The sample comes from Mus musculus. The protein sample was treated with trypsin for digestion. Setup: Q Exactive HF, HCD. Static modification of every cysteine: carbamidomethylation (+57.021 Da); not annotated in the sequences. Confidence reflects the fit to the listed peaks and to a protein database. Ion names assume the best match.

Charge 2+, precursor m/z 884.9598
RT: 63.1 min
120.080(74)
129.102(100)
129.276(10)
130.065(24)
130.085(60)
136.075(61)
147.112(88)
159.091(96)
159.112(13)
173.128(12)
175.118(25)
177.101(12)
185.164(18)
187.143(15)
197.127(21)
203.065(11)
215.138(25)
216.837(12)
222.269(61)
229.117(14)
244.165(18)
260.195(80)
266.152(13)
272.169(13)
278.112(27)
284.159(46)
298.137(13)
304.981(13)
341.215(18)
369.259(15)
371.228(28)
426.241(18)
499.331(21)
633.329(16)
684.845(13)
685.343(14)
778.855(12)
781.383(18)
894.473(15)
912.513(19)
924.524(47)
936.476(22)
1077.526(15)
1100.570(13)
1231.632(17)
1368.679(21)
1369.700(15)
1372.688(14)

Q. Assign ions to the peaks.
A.
y(1) +K	147.11
y(2) +L	260.20
y(10)	1231.63
y(11) +H	1368.68
y(11)++	684.85
b(2) +LT	215.14
b(7)	781.38
b(8) +L	894.47
y(1)-H2O	129.10
y(1)-NH3	130.09
y(3)-H2O	371.23
b(2)-H2O	197.13
b(3)-H2O	284.16
b(10)-H2O	1077.53
a(2)	187.14
int VE	229.12
imm(W)	159.09
y(11)++ isotope	685.34

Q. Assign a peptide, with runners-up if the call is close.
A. LTSVHENLNSWVELK - confident, 99%

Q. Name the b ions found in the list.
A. b2, b7 and b8.